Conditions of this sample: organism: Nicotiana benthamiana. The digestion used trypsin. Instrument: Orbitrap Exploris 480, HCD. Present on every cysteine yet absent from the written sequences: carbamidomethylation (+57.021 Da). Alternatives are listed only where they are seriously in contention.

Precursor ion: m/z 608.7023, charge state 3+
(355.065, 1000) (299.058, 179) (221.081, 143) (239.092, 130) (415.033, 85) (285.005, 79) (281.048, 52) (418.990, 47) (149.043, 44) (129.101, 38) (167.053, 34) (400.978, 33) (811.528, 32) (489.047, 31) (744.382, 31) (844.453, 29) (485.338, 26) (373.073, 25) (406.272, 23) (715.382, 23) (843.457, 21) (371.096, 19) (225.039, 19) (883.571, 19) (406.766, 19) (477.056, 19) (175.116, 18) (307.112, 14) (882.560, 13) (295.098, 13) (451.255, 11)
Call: SATKVDAAVVAPTKPLKK
Match probability: 90%
Could also be: none in contention
Calculated monoisotopic mass: 1823.0880 Da
Error: -1.6 ppm
Backbone bonds with an ion: 5 of 17
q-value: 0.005
Residues whose order the peaks leave open: S1-A8, P12-K14, P15-K18
Assigned peaks: y1-H2O = 129.101; y7 = 811.528; b8 = 744.382; y4 = 485.338; y7(2+) = 406.272; b9 = 843.457; y8 = 882.560